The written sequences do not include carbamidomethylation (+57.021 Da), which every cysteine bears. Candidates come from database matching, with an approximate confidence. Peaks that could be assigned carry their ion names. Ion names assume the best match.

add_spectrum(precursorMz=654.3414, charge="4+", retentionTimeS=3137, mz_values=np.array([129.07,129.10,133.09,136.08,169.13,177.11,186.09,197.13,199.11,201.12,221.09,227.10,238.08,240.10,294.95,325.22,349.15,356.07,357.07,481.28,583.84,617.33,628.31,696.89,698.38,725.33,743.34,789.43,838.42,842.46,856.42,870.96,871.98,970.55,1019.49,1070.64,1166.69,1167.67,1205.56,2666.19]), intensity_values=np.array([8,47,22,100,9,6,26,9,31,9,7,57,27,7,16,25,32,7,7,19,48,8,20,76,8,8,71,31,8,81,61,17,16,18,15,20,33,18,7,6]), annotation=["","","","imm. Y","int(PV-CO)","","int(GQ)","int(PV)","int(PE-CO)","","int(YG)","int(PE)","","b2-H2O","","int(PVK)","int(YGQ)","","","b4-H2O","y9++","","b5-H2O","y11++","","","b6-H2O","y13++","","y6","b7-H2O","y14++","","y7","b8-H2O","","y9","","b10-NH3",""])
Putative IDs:
#1 EQKIM[+15.9949]DLYGQPEPVKPFLFYR [0.90]
Mods: oxidation on M5 | Precursor mass error: +2.4 ppm | Protein: Interleukin-36 gamma (IL36G, Q9NZH8) | Organism: Homo sapiens | Precursor neutral mass: 2613.336 Da | Residues the ladder does not order: E1-L7, G9-Q10, P11-E12, P13-V14, P16-R21

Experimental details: The sample analysed here came from Homo sapiens. Digested with trypsin. The spectra were recorded with HCD fragmentation.